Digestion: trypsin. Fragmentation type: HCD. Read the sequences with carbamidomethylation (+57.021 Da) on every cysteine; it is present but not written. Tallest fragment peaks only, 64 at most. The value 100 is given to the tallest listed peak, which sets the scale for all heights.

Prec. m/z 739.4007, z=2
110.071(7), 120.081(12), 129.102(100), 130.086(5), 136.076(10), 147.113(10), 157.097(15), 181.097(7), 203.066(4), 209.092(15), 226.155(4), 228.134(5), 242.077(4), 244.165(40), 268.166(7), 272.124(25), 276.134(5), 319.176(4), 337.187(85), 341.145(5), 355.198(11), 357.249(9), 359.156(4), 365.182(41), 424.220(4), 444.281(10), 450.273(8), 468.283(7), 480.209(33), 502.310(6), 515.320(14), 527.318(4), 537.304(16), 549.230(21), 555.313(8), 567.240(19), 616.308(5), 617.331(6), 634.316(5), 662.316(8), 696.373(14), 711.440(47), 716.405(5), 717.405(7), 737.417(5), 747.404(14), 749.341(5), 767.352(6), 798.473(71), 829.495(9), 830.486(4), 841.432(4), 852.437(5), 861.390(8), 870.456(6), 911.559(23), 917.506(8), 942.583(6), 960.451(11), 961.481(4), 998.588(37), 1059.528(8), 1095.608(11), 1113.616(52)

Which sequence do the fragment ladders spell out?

For the precursor at m/z 739.4007 in charge state 2+, the neutral mass is 1476.787 Da.

With water plus a proton (19.018) as the starting point, the y ladder from the C-terminus reads:
y1 147.113: +128.095 = K
y2 244.165: +97.052 = P
y3 357.249: +113.084 = L/I
y4 444.281: +87.032 = S
y5 515.320: +71.039 = A
y7 711.440: +196.120 = tentatively P + V, order unknown
y8 798.473: +87.033 = S
y9 911.559: +113.086 = L/I
y10 998.588: +87.029 = S
y11 1113.616: +115.028 = D
Last y ion to whole peptide (MH+): 364.18 = a stretch that the mass alone does not identify

With a proton (1.007) as the starting point, the b ladder from the N-terminus reads:
b2 209.092: +208.085 = tentatively A + H, order unknown
b? 365.182: +156.090 = tentatively R, or G + V, order unknown
b? 480.209: +115.027 = D
b? 567.240: +87.031 = S
b? 767.352: +200.112 = tentatively L/I + S, or T + V, order unknown

That gives (208.085 Da)(156.090 Da)DSLS(196.120 Da)ASLPK; these steps do not settle the rest. L stands for leucine or isoleucine, which have the same mass.

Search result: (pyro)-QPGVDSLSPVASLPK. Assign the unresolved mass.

208.085 Da is (pyro)-QP, whose residues add up to 208.085.
156.090 Da is GV, whose residues add up to 156.090.
196.120 Da is PV, whose residues add up to 196.121.
Peptide mass: 1476.782 Da (calculated).

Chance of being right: 0.99
Fragment assignments: y1-H2O (129.102) | y1-NH3 (130.086) | y1 (147.113) | internal GV (157.097) | a2 (181.097) | internal DS (203.066) | b2 (209.092) | y2-H2O (226.155) | y2 (244.165) | internal PVA (268.166) | internal GVD (272.124) | a4 (337.187) | internal SPVA (355.198) | y3 (357.249) | internal GVDS (359.156) | b4 (365.182) | y4 (444.281) | internal PVASL (468.283) | b5 (480.209) | y5 (515.320) | b6-H2O (549.230) | b6 (567.240) | b7-H2O (662.316) | y7 (711.440) | b8-H2O (749.341) | b8 (767.352) | y8 (798.473) | y9 (911.559) | y10 (998.588) | y11-H2O (1095.608) | y11 (1113.616)